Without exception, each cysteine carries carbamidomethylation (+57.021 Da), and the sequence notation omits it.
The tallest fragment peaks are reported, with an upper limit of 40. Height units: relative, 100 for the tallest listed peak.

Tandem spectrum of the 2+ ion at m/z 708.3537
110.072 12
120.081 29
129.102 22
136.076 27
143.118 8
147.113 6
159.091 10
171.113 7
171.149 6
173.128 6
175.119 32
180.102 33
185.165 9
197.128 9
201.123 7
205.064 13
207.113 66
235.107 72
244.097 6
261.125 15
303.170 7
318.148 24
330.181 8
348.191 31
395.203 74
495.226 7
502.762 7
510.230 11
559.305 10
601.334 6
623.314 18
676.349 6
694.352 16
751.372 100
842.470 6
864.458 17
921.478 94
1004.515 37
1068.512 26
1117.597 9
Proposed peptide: SFIM(ox)GLGALDGYR 99%
PTMs: oxidation on M4
Elemental formula: C63H98N16O19S
Error: +1.0 ppm
Share of listed intensity explained: 83%
Bond coverage: 10 of 12
Neutral mass: 1414.693 Da
Matched peaks:
imm F	120.08
imm Y	136.08
int GL-CO	143.12
int GL	171.11
y1	175.12
int M(ox)G	205.06
a2	207.11
b2	235.11
int IM(ox)	261.13
int IM(ox)G	318.15
b3-H2O	330.18
b3	348.19
y3	395.20
b4	495.23
y4	510.23
b6-CH4SO	601.33
y5	623.31
precursor-CH4SO 2+	676.35
y6	694.35
y7	751.37
b9-CH4SO	842.47
y8	864.46
y9	921.48
y10-CH4SO	1004.52
y10	1068.51
y11-CH4SO	1117.60

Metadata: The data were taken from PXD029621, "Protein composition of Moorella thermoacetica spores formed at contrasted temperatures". This one is from Moorella thermoacetica ATCC 39073. The sample: strain: ATCC 39073; material: spores; treatment: sporulation at 55 °C; medium: meat liver agar; extract: total spore protein extract. The peptides come from proteins digested with trypsin. Acquisition: HCD on Exactive Plus.